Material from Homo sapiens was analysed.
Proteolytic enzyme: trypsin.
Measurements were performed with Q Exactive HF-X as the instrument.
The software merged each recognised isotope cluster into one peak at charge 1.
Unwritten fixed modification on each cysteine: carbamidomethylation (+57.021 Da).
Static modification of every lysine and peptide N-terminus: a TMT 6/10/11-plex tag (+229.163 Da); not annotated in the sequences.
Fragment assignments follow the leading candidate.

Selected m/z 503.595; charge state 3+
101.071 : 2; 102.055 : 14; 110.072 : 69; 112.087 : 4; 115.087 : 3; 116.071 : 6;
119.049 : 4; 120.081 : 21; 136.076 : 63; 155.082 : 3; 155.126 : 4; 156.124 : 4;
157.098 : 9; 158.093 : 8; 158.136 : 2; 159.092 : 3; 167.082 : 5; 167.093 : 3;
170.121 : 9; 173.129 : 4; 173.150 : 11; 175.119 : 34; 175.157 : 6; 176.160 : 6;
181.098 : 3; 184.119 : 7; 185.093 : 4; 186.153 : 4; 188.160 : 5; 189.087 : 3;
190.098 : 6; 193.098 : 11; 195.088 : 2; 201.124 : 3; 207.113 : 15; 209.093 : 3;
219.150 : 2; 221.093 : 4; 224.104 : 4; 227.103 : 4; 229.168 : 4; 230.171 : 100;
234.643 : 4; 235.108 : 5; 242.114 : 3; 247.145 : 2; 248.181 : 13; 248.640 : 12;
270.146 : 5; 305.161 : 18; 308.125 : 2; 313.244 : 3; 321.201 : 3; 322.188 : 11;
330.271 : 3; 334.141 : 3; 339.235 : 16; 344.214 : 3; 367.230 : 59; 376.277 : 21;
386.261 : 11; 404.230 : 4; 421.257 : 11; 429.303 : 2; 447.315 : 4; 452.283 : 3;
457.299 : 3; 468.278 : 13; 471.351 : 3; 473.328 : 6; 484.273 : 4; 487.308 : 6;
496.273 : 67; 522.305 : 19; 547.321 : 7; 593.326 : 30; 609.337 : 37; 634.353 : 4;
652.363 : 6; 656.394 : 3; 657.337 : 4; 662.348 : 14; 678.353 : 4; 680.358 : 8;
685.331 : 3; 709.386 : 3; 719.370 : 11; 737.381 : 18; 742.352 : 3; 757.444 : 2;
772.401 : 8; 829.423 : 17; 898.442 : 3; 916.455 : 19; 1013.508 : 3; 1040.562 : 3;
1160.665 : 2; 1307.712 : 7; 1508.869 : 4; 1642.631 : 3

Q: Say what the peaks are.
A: 175.119 = y(1) | 322.188 = y(2) | 421.257 = y(3) | 522.305 = y(4) | 609.337 = y(5) | 772.401 = y(6) | 829.423 = y(7) | 916.455 = y(8) | 1013.508 = y(9) | 367.230 = b(1) | 184.119 = b(1)++ | 496.273 = b(2) | 248.640 = b(2)++ | 593.326 = b(3) | 680.358 = b(4) | 737.381 = b(5) | 158.093 = y(1)-NH3 | 305.161 = y(2)-NH3 | 404.230 = y(3)-NH3 | 898.442 = y(8)-H2O | 662.348 = b(4)-H2O | 719.370 = b(5)-H2O | 339.235 = a(1) | 468.278 = a(2) | 652.363 = a(4) | 709.386 = a(5) | 157.098 = int(PS-CO) | 167.082 = int(PS-H2O) | 173.129 = int(TV-CO) | 185.093 = int(PS) | 189.087 = int(ST) | 193.098 = int(GY-CO) | 201.124 = int(TV) | 209.093 = int(EP-H2O) | 219.150 = int(VF-CO) | 221.093 = int(GY) | 224.104 = int(PSG-H2O) | 227.103 = int(EP) | 242.114 = int(PSG) | 247.145 = int(VF) | 308.125 = int(SGY) | 102.055 = immonium E | 110.072 = immonium H | 112.087 = immonium R-NH3 | 120.081 = immonium F | 136.076 = immonium Y | 230.171 = intact tag

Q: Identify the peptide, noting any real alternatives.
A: HEPSGYSTVFR
Match probability: 99%